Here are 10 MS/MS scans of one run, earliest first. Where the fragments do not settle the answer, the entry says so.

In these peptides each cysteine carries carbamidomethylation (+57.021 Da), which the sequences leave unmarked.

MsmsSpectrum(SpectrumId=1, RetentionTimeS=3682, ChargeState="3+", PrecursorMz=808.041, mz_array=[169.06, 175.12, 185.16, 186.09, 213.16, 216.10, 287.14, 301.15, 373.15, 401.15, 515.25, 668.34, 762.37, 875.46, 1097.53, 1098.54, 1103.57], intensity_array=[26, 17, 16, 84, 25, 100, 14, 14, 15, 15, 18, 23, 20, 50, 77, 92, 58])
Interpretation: TNADLFVDEM[+15.9949]TAPFNAPTHGEK via the M+1 peak (0.60)
Interpreted peaks: 216.10 (b_2), 287.14 (b_3), 515.25 (b_5), 668.34 (y_6), 1097.53 (y_10), 1098.54 (y_10 iso1)

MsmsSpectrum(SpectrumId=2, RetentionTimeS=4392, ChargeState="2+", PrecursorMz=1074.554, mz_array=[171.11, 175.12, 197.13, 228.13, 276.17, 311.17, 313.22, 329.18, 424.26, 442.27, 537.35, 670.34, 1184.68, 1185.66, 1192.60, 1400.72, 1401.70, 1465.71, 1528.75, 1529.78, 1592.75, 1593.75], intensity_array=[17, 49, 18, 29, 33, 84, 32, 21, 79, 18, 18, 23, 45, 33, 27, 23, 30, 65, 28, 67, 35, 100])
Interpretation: IGGLTIGAGTDTASEM[+15.9949]GPLITR via the M+1 peak (0.90)
Interpreted peaks: 171.11 (b_2), 175.12 (y_1), 228.13 (b_3), 276.17 (y_2), 329.18 (internal GGLT), 424.26 (b_5-H2O), 442.27 (b_5), 1528.75 (y_16-CH4SO), 1592.75 (y_16), 1593.75 (y_16 iso1)

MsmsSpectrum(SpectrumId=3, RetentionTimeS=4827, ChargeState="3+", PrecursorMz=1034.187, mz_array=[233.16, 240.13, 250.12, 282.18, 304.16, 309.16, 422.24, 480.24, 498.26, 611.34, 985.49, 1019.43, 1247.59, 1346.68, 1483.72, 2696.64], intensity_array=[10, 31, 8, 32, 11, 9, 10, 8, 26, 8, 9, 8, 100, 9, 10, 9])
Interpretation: VSAPALTDIPITHQGDHVPEAFAGLEEER via the M+1 peak (0.60)
Interpreted peaks: 240.13 (b_3-H2O), 282.18 (internal PAL), 304.16 (y_2), 498.26 (internal PALTD), 611.34 (internal PALTDI), 1247.59 (y_11), 1346.68 (y_12), 1483.72 (y_13)

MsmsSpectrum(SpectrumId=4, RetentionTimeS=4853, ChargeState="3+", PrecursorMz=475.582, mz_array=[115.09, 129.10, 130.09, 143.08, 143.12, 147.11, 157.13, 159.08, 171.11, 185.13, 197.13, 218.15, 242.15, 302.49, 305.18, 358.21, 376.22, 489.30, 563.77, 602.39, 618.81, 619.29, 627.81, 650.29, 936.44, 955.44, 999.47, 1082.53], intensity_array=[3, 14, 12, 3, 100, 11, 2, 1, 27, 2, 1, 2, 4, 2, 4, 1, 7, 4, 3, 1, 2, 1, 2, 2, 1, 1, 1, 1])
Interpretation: AVAAITEELLASAK with a calcium ion in place of two protons (+37.947 Da); the site is not settled (0.90)
Interpreted peaks: 115.09 (internal AA-CO), 129.10 (y_1-H2O), 130.09 (y_1-NH3), 143.08 (internal AA), 143.12 (a_2), 147.11 (y_1), 157.13 (internal AI-CO), 159.08 (internal AS), 171.11 (b_2), 185.13 (internal AI), 218.15 (y_2), 242.15 (b_3), 305.18 (y_3), 358.21 (y_4-H2O), 376.22 (y_4), 489.30 (y_5), 602.39 (y_6), 618.81 (y_12-H2O++), 627.81 (y_12++), 936.44 (b_9), 999.47 (y_9)

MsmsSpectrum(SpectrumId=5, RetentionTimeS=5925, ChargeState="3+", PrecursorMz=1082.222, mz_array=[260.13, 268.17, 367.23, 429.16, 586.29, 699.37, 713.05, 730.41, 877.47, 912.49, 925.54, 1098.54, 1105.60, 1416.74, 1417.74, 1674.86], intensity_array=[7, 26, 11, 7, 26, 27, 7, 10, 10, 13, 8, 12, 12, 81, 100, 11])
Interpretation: GGDDKILNVADVSGDLGSLPDVEVFGPVKSDK via the M+2 peak (0.90)
Interpreted peaks: 586.29 (b_6), 699.37 (b_7), 730.41 (y_7), 877.47 (y_8), 912.49 (b_9), 1098.54 (b_11), 1105.60 (y_10), 1416.74 (y_13), 1417.74 (y_13 iso1)

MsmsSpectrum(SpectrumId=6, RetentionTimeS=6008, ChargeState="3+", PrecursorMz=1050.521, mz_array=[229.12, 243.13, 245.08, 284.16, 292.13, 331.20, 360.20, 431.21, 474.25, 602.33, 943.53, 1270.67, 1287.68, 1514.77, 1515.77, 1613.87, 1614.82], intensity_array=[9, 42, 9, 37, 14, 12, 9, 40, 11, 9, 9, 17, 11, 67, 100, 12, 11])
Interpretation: STLEVEDEIYQVEVPMEDVVEIKNGQR via the M+1 peak (0.60)
Interpreted peaks: 229.12 (internal EV), 243.13 (internal LE), 245.08 (internal ED), 284.16 (b_3-H2O), 292.13 (internal YQ), 360.20 (y_3), 431.21 (b_4), 474.25 (y_4), 602.33 (y_5), 943.53 (y_8), 1514.77 (y_13), 1515.77 (y_13 iso1)

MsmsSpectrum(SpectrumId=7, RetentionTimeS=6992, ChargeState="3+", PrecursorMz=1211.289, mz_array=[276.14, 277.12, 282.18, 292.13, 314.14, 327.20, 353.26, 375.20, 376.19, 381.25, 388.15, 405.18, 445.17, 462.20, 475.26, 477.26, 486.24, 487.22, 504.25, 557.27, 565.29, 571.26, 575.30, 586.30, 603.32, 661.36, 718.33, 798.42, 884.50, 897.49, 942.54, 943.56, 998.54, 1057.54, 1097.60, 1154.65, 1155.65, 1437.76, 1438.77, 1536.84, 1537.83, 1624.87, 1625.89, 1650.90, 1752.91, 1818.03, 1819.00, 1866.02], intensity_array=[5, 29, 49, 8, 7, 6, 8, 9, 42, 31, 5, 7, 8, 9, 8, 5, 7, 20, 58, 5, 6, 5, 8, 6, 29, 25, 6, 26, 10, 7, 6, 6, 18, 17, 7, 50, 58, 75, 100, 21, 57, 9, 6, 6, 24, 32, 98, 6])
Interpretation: ALSTGYPDTWAFAVDGLIGASPETLVTVHGGTVTAR via the M+1 peak (0.90)
Interpreted peaks: 661.36 (y_7), 798.42 (y_8), 897.49 (y_9), 998.54 (y_10), 1097.60 (y_11), 1537.83 (y_15), 1624.87 (y_16), 1752.91 (y_18), 1866.02 (y_19)

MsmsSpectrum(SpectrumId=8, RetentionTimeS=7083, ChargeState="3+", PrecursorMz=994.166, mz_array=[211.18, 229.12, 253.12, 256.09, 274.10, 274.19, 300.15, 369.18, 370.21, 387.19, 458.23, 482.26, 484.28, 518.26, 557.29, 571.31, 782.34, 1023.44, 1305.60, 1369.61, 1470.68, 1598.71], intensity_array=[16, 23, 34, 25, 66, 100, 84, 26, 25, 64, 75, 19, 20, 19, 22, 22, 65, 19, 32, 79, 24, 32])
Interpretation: ASDLALVEALALDVGATPLEM[+15.9949]TPEEHDR via the M+1 peak (0.90)
Interpreted peaks: 229.12 (internal DL), 256.09 (b_3-H2O), 274.10 (b_3), 300.15 (internal DLA), 369.18 (b_4-H2O), 387.19 (b_4), 458.23 (b_5), 571.31 (b_6), 782.34 (y_6), 1369.61 (y_11), 1598.71 (y_14)

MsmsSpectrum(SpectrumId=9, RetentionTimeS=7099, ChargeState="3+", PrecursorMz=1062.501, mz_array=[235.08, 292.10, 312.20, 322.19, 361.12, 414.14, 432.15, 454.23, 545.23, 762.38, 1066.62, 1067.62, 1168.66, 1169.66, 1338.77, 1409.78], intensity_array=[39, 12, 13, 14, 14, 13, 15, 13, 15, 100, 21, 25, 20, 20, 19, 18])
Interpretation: SM[+15.9949]GSALGTDDGWQTVWSLLERDPASNAFR via the M+2 peak (0.60)
Interpreted peaks: 235.08 (b_2), 292.10 (b_3), 322.19 (y_2), 361.12 (b_4-H2O), 432.15 (b_5-H2O), 545.23 (b_6-H2O), 762.38 (y_7)

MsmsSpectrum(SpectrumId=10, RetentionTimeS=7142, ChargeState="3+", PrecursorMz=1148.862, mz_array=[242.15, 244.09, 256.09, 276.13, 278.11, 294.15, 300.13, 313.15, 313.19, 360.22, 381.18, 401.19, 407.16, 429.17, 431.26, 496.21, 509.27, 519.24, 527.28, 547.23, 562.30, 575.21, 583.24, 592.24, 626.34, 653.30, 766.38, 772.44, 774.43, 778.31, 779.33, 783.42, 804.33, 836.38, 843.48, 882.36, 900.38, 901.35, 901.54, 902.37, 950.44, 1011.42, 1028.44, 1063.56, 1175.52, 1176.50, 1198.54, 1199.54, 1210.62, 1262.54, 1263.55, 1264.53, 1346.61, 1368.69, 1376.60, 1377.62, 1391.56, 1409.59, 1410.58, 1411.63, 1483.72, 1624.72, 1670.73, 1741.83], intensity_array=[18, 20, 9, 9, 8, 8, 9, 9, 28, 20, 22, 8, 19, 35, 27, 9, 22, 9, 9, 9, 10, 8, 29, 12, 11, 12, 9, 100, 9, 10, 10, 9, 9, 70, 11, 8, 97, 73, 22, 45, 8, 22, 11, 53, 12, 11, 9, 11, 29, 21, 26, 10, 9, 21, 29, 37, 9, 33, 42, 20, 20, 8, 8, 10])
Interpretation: NANEYWTEDW[+15.9949]VNYGTVDGTFYGAPLMANVK via the M+3 peak (0.75) or NANEYW[+15.9949]TEDWVNYGTVDGTFYGAPLMANVK via the M+3 peak (0.05)
Interpreted peaks (best match): 300.13 (b_3), 360.22 (y_3), 407.16 (internal NEY), 429.17 (b_4), 431.26 (y_4), 562.30 (y_5), 575.21 (b_5-NH3), 592.24 (b_5), 626.34 (internal PLMANV), 772.44 (y_7), 778.31 (b_6), 843.48 (y_8), 1063.56 (y_10), 1210.62 (y_11), 1368.69 (y_13), 1483.72 (y_14)

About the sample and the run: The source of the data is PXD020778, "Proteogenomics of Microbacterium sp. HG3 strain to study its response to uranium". Biological source: Microbacterium sp. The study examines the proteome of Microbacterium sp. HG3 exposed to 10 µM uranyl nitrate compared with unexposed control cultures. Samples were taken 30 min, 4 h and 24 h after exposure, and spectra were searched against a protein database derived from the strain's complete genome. Sample details: strain: HG3. Digestion of the proteins employed trypsin. The instrument in this experiment was Q Exactive HF.